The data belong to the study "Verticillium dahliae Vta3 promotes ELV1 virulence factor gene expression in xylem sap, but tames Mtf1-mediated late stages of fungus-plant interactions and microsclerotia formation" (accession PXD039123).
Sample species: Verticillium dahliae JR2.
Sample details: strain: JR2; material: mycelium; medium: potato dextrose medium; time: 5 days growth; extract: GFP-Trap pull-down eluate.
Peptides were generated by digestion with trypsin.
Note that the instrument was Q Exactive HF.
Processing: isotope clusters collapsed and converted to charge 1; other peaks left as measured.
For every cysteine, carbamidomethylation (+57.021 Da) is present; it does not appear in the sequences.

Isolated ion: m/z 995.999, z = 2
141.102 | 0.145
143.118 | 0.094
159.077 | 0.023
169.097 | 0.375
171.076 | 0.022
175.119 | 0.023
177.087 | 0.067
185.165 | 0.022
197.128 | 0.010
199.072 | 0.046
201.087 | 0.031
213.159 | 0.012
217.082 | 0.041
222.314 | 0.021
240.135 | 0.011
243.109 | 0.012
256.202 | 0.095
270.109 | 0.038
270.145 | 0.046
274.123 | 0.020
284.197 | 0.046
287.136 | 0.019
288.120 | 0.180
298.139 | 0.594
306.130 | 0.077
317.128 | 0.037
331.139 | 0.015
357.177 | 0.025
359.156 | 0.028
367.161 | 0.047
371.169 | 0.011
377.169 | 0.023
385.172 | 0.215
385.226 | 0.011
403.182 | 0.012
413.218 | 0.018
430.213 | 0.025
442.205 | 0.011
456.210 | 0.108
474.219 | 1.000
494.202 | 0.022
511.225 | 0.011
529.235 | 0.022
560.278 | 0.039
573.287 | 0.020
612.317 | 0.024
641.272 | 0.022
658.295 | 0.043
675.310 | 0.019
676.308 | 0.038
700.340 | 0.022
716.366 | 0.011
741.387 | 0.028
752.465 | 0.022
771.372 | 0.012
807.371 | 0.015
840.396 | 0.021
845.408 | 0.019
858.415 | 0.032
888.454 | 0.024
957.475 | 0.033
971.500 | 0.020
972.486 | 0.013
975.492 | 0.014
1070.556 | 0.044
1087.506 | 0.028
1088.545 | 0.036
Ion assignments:
177.087: y2
306.130: y3
377.169: y4
474.219: y5
573.287: y6
213.159: b2
741.387: b9
888.454: b10
975.492: b11
159.077: y2-H2O
288.120: y3-H2O
359.156: y4-H2O
456.210: y5-H2O
957.475: b11-H2O
1070.556: b12-H2O
185.165: a2
243.109: internal GGQ
287.136: internal SAGA
298.139: internal PAE
317.128: internal CGV
385.172: internal PAES
430.213: internal LCGV
Putative IDs: {"LVSAGAGGQFSILCGVPAESA": "90%"}
PTMs: only the fixed ones; Share of listed intensity explained: 60%; Bond coverage: 9 of 20